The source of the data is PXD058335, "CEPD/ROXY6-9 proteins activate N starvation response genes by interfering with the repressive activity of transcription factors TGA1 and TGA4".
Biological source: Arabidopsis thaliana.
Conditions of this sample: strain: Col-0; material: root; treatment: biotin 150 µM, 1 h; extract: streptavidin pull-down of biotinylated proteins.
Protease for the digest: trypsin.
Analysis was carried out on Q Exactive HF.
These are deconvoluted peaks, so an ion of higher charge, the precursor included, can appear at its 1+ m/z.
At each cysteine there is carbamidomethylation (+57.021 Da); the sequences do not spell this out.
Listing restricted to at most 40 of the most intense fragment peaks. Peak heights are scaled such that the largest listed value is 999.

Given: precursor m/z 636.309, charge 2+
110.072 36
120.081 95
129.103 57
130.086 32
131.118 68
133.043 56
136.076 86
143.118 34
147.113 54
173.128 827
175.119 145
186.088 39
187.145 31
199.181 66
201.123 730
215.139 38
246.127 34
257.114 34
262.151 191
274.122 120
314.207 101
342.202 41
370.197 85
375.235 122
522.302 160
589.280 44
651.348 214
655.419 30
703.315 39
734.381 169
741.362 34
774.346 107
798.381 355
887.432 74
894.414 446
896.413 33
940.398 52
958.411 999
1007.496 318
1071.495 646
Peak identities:
y7	958.411
a2	173.128
b2	201.123
y8	1071.495
y7-64	894.414
y6	798.381
y8-64	1007.496
y5	651.348
y2	262.151
y6-64	734.381
y4	522.302
y1	175.119
y3	375.235
internal LC	274.122
b3	314.207
immonium F	120.081
immonium C(cam)	133.043
y7-18	940.398
internal LC-28	246.127
Suggested sequence: SLLCM[Oxidation]EFLSR - confident
Modified residues: oxidation on M5
Calculated monoisotopic mass: 1270.6050 Da
Intensity explained: 84%
Cleavages seen: 8 of 9
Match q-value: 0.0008
Precursor neutral mass: 1270.603 Da
Residues whose order the peaks leave open: S1-L2